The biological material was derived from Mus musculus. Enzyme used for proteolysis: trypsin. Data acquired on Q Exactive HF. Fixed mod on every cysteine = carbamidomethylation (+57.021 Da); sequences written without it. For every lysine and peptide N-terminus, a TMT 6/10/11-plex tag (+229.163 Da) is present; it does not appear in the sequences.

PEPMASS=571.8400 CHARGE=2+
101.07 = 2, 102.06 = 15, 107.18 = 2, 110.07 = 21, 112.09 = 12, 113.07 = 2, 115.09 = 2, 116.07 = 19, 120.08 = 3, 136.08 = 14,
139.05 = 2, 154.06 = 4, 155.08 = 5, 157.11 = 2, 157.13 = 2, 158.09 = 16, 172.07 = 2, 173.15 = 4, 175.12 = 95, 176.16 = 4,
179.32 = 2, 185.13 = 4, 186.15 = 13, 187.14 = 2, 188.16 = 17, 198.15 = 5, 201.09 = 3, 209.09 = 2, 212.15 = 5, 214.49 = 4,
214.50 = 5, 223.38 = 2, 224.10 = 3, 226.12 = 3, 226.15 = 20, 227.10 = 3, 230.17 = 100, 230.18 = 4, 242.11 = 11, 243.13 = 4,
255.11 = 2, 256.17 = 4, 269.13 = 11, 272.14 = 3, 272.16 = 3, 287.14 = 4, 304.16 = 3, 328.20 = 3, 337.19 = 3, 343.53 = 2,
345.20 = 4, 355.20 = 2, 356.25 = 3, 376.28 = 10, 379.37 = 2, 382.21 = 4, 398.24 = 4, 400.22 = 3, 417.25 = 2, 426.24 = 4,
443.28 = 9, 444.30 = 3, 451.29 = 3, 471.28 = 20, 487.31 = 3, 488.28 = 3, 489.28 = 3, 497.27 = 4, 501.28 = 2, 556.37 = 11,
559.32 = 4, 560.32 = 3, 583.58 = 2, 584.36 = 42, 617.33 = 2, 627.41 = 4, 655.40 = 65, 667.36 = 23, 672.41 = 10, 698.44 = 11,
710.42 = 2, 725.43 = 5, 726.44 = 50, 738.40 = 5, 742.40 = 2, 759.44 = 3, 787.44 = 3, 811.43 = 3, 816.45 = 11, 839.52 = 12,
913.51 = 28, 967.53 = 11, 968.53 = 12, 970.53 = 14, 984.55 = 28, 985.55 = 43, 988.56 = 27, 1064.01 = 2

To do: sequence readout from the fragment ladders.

The precursor at m/z 571.8400, charge 2+, has a neutral mass of 1141.665 Da.

The y-ion series, read from the C-terminus, with a start of 19.018 (water plus a proton):
y1 175.12: +156.10 = R
y2 304.16: +129.04 = E
y3 417.25: +113.09 = L/I
y4 488.28: +71.03 = A
y5 559.32: +71.04 = A
y6 672.41: +113.09 = L/I
y7 759.44: +87.03 = S
y8 816.45: +57.01 = G
Intact peptide (MH+) less the final y ion: 326.22 = P with the terminal +229.16

b series read N-terminus first; origin at a proton (1.007):
b? 471.28: +470.27 = an unresolved gap
b? 584.36: +113.08 = L/I
b? 655.40: +71.04 = A
b? 726.44: +71.04 = A
b? 839.52: +113.08 = L/I
From the last b ion to the whole peptide (MH+, less water): 285.14 = perhaps E + R, or V + W (order unknown)

The peptide comes out as PGSLAALER, calculated mass 1141.666 Da. Note that the steps do not separate L from I.

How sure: 99%
Annotation: imm. E (102.06), imm. R-NH3 (112.09), y1-H2O+ (157.11), y1-NH3+ (158.09), y1+ (175.12), cleaved tag (230.17), internal LAA (256.17), internal SLA (272.16), y2-NH3+ (287.14), y2+ (304.16), a2+ (356.25), y3-NH3+ (400.22), y3+ (417.25), a3+ (443.28), b3+ (471.28), y4+ (488.28), a4+ (556.37), y5+ (559.32), b4+ (584.36), a5+ (627.41), b5+ (655.40), y6+ (672.41), a6+ (698.44), b6+ (726.44), y7+ (759.44), y8+ (816.45), b7+ (839.52)